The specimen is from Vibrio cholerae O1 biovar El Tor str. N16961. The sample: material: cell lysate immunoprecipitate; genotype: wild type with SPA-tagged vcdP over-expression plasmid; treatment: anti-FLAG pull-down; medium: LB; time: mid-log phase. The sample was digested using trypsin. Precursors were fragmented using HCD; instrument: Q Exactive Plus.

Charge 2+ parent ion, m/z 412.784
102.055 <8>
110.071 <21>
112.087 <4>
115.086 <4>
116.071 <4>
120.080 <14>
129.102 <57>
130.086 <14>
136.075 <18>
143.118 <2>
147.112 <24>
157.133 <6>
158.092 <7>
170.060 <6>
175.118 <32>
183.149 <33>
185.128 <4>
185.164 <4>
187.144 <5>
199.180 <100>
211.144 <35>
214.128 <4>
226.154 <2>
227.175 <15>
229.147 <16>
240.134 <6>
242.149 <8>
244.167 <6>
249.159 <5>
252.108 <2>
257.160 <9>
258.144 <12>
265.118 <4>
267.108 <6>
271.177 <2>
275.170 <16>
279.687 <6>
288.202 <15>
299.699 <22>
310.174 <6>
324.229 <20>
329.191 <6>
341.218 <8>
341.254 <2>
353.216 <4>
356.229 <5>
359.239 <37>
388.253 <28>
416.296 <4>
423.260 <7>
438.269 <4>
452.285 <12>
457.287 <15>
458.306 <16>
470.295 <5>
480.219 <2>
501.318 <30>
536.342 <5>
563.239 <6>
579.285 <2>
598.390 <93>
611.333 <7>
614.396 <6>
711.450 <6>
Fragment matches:
y1	147.112
y2	275.170
y3	388.253
y5	598.390
y5++	299.699
b2	227.175
b3	324.229
y1-H2O	129.102
y1-NH3	130.086
y2-H2O	257.160
y2-NH3	258.144
a2	199.180
PLLQ internal	452.285
Leading candidate: LIPLLQK
Probability correct: 95%
PTMs: none; Elemental formula: C40H73N9O9; Monoisotopic mass: 823.5531 Da; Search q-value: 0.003; Protein: Protein translocase subunit SecA (secA, Q9KPH4); Position in protein: 242-248; Protein's organism: Vibrio cholerae; Precursor neutral mass: 823.553 Da; Stretches of unproven order: none